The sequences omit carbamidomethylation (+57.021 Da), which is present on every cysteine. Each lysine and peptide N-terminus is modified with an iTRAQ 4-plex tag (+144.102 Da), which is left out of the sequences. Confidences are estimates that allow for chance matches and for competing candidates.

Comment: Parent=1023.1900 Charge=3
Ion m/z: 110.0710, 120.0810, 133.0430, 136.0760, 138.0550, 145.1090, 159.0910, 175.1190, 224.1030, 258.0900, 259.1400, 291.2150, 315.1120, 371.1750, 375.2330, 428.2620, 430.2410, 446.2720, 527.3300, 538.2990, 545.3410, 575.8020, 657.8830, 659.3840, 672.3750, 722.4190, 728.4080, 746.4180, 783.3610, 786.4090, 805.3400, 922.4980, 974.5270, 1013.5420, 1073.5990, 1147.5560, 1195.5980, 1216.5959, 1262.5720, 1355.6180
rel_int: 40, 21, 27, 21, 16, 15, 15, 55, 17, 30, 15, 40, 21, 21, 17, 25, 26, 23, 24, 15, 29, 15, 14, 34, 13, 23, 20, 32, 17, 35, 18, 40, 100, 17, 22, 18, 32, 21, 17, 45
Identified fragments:
| m/z | ion |
|---|---|
| 175.1190 | y(1) +R |
| 375.2330 | y(3) +VT |
| 538.2990 | y(4) +Y |
| 722.4190 | y(6) +AI |
| 922.4980 | y(8) +AE |
| 1195.5980 | y(11) +GTD |
| 1355.6180 | y(12) +C |
| 446.2720 | b(3) +TLS |
| 545.3410 | b(4) +V |
| 659.3840 | b(5) +N |
| 746.4180 | b(6) +S |
| 974.5270 | b(8) +LD |
| 1073.5990 | b(9) +V |
| 259.1400 | y(2)-NH3 |
| 428.2620 | b(3)-H2O |
| 527.3300 | b(4)-H2O |
| 728.4080 | b(6)-H2O |
| 258.0900 | internal PC |
| 315.1120 | internal GPC |
| 371.1750 | internal PCL |
| 133.0430 | immonium C(cam) |
| 136.0760 | immonium Y |
| 145.1090 | tag ion |
Sequences that fit: {"TLSVNSLDVLGPCLVCGTDAEAIYVTR": "secure, 99%"}
Modified residues: only the fixed ones | Chemical formula: C129[13C]3H219N34[15N]O44S2 | Theoretical neutral mass: 3066.5488 Da | Mass error: -0.2 ppm | Bond coverage: 13 of 26 | From protein: Nucleoporin Nup43 (Nup43, P59235) | Protein's organism: Mus musculus | Order taken from the database: T1-S3, L7-D8, L10-V15, G17-D19, A20-E21, A22-I23, V25-T26

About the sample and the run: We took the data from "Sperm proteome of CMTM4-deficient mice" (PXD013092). Derived from Mus musculus. Sample details: material: sperm; itraq mix: Cmtm4 knockout and wild type. Peptides were produced with trypsin as the protease. Mass spectrometer used: Q Exactive.